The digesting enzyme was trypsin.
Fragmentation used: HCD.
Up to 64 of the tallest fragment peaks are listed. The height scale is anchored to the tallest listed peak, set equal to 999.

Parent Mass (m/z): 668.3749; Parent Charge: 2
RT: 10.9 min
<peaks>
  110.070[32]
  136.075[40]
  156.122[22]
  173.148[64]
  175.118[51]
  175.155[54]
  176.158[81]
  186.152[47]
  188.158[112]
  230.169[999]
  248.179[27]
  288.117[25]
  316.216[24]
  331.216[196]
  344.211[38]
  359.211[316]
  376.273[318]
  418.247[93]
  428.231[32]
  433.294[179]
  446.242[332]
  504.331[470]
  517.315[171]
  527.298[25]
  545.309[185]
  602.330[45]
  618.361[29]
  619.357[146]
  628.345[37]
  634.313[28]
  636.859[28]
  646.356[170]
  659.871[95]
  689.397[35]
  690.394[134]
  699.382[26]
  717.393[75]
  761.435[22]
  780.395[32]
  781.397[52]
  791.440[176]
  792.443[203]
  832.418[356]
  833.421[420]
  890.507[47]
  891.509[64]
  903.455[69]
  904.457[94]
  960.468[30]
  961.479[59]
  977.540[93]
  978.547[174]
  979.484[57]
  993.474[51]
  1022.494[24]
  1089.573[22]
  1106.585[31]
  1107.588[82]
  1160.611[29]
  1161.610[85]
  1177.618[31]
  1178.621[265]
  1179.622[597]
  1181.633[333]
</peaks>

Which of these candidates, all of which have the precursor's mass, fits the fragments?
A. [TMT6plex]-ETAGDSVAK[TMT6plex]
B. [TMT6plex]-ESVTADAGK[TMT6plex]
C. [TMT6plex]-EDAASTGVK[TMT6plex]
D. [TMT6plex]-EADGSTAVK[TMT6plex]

Pick B, [TMT6plex]-ESVTADAGK[TMT6plex].

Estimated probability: 99%
Peak assignments:
376.27	y1
433.29	y2
504.33	y3
619.36	y4
690.39	y5
791.44	y6
890.51	y7
977.54	y8
359.21	b1
446.24	b2
545.31	b3
646.36	b4
717.39	b5
832.42	b6
903.46	b7
960.47	b8
602.33	y4-NH3
428.23	b2-H2O
527.30	b3-H2O
628.35	b4-H2O
699.38	b5-H2O
331.22	a1
418.25	a2
517.32	a3
618.36	a4
689.40	a5
288.12	int. TAD
230.17	whole tag